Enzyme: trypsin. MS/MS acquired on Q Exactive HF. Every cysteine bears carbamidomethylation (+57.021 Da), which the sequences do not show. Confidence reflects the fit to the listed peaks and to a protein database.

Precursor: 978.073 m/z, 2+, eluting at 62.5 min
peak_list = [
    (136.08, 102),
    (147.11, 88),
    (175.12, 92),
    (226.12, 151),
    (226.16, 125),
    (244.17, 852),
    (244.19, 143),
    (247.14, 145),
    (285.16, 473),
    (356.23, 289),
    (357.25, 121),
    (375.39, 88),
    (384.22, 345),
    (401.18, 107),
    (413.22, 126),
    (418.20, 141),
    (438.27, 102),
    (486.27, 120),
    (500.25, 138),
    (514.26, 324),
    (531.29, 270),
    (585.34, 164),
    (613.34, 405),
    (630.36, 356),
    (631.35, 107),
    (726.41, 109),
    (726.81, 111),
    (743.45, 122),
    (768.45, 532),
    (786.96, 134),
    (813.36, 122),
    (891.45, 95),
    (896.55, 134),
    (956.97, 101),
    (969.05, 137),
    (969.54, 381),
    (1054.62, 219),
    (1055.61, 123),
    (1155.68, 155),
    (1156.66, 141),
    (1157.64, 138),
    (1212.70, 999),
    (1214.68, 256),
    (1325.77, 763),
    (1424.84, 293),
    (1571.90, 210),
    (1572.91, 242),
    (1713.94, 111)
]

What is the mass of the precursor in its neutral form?
From (m/z − 1.00728) × 2 we get 1954.131 Da.

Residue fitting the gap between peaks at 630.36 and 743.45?
That is a gap of 113.09, so it matches leucine or isoleucine (L/I) (residue mass 113.08).

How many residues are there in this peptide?
Length: 19 residues.

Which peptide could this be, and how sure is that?
#1 LGNVFVIGTGTKPQVSLPK (confidence 99%)

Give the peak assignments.
147.11 [y1]; 226.12 [int(PQ)]; 226.16 [y2-H2O]; 244.17 [y2]; 247.14 [int(VF)]; 285.16 [b3]; 356.23 [a4]; 357.25 [y3]; 384.22 [b4]; 418.20 [int(GNVF)]; 514.26 [b5-NH3]; 531.29 [b5]; 585.34 [b12-H2O++]; 613.34 [b6-NH3]; 630.36 [b6]; 726.41 [b7-NH3]; 743.45 [b7]; 768.45 [y7]; 896.55 [y8]; 969.05 [precursor-H2O++]; 969.54 [precursor-NH3++]; 1054.62 [y10]; 1155.68 [y11]; 1212.70 [y12]; 1325.77 [y13]; 1424.84 [y14]; 1571.90 [y15]; 1572.91 [y15 13C]

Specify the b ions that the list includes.
b3, b4, b5, b6 and b7.